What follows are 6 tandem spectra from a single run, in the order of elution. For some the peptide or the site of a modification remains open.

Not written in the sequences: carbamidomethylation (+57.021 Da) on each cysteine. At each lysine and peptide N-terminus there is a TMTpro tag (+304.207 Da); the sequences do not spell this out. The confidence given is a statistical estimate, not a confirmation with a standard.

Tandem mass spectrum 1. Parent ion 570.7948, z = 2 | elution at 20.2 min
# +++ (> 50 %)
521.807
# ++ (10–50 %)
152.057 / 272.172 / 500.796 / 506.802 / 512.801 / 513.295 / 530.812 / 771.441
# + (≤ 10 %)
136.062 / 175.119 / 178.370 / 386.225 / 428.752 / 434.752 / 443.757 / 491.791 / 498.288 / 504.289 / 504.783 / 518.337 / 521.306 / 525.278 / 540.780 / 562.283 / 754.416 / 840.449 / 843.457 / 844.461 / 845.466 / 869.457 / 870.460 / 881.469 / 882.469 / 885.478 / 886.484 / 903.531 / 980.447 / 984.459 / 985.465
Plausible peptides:
* GRPSS[Phospho]PR (probable)
Monoisotopic mass: 1139.5773 Da
Matched intensity: 40%
Measured neutral mass: 1139.575 Da
Residues whose order the peaks leave open: G1-R2, P3-S5
Annotation:
175.119  y1
272.172  y2
386.225  b5-98^2
434.752  b6-98^2
518.337  b2
521.807  precursor-98^2
525.278  y5-98
562.283  precursor-17^2
771.441  b5-98

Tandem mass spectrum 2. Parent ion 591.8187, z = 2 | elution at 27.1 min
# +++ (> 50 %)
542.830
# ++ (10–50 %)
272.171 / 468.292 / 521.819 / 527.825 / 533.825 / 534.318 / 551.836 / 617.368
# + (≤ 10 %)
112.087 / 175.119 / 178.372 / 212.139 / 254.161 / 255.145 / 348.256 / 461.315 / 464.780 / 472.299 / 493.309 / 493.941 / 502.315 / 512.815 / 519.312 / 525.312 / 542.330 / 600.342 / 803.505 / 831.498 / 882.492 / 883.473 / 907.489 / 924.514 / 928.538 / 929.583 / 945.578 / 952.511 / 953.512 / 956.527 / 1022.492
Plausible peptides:
* RSS[Phospho]PVPR (probable)
* RS[Phospho]SPVPR (unlikely)
Localization is not certain.
Monoisotopic mass: 1181.6243 Da
Matched intensity: 42%
Taxon: Mus musculus
Measured neutral mass: 1181.623 Da
Residues whose order the peaks leave open: S2-S3, P4-V5
Annotation under the best match:
112.087  Imm-R-17
175.119  y1
254.161  y2-18
255.145  y2-17
272.171  y2
461.315  b1
468.292  y4
542.830  precursor-98^2
617.368  b3-98

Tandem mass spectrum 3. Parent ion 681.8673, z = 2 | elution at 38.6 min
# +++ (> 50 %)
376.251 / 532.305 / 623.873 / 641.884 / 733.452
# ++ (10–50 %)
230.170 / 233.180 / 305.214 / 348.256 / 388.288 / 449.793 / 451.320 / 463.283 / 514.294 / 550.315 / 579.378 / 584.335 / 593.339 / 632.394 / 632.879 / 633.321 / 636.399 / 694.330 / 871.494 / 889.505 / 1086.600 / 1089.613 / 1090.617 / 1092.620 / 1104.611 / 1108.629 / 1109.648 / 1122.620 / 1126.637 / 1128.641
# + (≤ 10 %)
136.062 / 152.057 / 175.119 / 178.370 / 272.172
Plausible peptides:
* ASS[Phospho]PGQK (confident)
Monoisotopic mass: 1361.7201 Da
Matched intensity: 42%
Taxon: Mus musculus
Measured neutral mass: 1361.720 Da
Residues whose order the peaks leave open: none
Annotation:
305.214  tag ion
348.256  a1
376.251  b1
451.320  y1
463.283  b2
532.305  b3-98
579.378  y2
632.879  precursor-98^2
636.399  y3
733.452  y4
889.505  y6-98

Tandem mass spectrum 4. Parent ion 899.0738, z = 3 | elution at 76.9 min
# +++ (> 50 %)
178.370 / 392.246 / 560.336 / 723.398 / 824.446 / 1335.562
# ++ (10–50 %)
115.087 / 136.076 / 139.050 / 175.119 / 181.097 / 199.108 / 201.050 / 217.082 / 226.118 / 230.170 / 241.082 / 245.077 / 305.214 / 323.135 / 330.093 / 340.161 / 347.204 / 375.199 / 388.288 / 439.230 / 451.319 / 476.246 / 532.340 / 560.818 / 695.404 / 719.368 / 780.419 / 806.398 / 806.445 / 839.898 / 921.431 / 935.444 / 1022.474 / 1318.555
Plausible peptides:
* SPAYTPQNVDS[Phospho]ESESGSSIAER (probable)
Monoisotopic mass: 2694.1983 Da
Matched intensity: 70%
Taxon: Mus musculus
Measured neutral mass: 2694.200 Da
Residues whose order the peaks leave open: P2-A3, P6-E12, G16-I19, A20-E21
Annotation:
136.076  Imm-Y
175.119  y1
181.097  internal-TP-18
199.108  internal-TP
217.082  internal-ES
226.118  internal-PQ
305.214  tag ion
340.161  internal-PQN
375.199  y3
392.246  b1
439.230  internal-PQNV
532.340  a3
560.336  b3
695.404  a4
719.368  y7
723.398  b4
806.398  y8
824.446  b5
935.444  y9
1022.474  y10
1335.562  y13-98

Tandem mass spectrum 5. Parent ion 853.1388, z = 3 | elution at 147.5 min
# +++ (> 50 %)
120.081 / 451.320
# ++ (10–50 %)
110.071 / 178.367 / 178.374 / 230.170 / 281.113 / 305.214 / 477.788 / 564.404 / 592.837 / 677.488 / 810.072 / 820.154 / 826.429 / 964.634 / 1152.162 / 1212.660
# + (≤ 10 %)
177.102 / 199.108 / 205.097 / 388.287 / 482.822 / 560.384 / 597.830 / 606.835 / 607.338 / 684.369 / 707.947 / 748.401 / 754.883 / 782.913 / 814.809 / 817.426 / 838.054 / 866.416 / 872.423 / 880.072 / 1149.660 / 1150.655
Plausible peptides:
* VRPLS[Phospho]DGNSPWSSLLIK (likely)
* VRPLSDGNS[Phospho]PWSSLLIK (unlikely)
Localization is not certain.
Taxon: Mus musculus
Measured neutral mass: 2556.395 Da
Annotation under the best match:
305.214  tag ion
451.320  y1
477.788  b6-98^2
482.822  y6^2
560.384  b2
564.404  y2
606.835  b9-98^2
607.338  b9-98^2 isotope
677.488  y3
684.369  internal-PWSSLL
748.401  b11-98^2
964.634  y6
1212.660  b9-98

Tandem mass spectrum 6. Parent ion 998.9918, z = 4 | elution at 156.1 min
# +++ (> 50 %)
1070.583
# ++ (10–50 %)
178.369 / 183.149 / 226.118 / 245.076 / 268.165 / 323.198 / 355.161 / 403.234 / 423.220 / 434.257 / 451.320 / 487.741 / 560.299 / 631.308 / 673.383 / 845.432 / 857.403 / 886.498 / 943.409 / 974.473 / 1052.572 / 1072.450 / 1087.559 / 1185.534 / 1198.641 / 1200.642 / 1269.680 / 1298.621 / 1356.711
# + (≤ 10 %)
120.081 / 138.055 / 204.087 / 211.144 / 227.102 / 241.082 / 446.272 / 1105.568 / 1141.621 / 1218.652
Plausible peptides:
* EGS[Phospho]LGDELLPLGYAEPEPQEGASAGAPSPTLELASR (probable)
Monoisotopic mass: 3991.9264 Da
Matched intensity: 77%
Taxon: Mus musculus
Measured neutral mass: 3991.938 Da
Residues whose order the peaks leave open: G2-D6, P10-A22, P27-S28, P29-E32, L33-R36
Annotation:
183.149  internal-LP-28
211.144  internal-LP
226.118  internal-PQ
227.102  internal-EP
245.076  internal-DE
268.165  internal-PLG
355.161  internal-EPQ
434.257  b1
446.272  y4
560.299  b3-98
631.308  internal-PLGYAE
673.383  b4-98
845.432  b6-98
886.498  y8
943.409  b6
974.473  b7-98
1052.572  y10-18
1070.583  y10
1072.450  b7
1087.559  b8-98
1141.621  y11
1185.534  b8
1198.641  y12
1200.642  b9-98
1269.680  y13
1298.621  b9
1356.711  y14

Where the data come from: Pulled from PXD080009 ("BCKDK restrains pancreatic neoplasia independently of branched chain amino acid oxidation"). The biological source of the sample is Mus musculus. The peptides result from digestion with trypsin. Peptides were fragmented with HCD and the spectra were recorded on Orbitrap Fusion Lumos.